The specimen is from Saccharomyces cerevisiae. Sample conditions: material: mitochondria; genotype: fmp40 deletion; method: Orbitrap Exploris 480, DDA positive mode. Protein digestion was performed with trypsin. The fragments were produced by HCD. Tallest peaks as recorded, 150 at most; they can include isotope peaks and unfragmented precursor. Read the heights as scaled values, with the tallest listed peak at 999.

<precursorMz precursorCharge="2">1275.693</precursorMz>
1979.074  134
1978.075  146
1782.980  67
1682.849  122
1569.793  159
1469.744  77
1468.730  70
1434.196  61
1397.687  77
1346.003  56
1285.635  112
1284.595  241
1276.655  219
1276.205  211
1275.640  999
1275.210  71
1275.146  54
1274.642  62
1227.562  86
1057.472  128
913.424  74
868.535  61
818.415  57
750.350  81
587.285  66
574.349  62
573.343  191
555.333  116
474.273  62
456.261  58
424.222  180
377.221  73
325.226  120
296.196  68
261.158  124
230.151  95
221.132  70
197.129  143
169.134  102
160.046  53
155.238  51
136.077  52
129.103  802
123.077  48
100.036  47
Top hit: FTKPVPVVLTALGGLGSYYYYNK
Certainty: confident
Other contenders: none in contention
Matched intensity: 55%; Protein's organism: Saccharomyces cerevisiae; Residues whose order the peaks leave open: F1-K3, P6-V8, L9-T10, G14-L15, G16-S17, N22-K23
Fragment assignments: 261.158: y2; 424.222: y3; 587.285: y4; 750.350: y5; 913.424: y6; 1057.472: y8; 1227.562: y10; 1284.595: y11; 1397.687: y12; 1468.730: y13; 1682.849: y15; 377.221: b3; 474.273: b4; 573.343: b5; 868.535: b8; 129.103: y1-H2O; 456.261: b4-H2O; 555.333: b5-H2O; 221.132: a2; 169.134: internal PV-CO; 197.129: internal PV; 230.151: internal TK; 325.226: internal KPV; 136.077: Y immonium; 574.349: b5 M+1; 1469.744: y13 M+1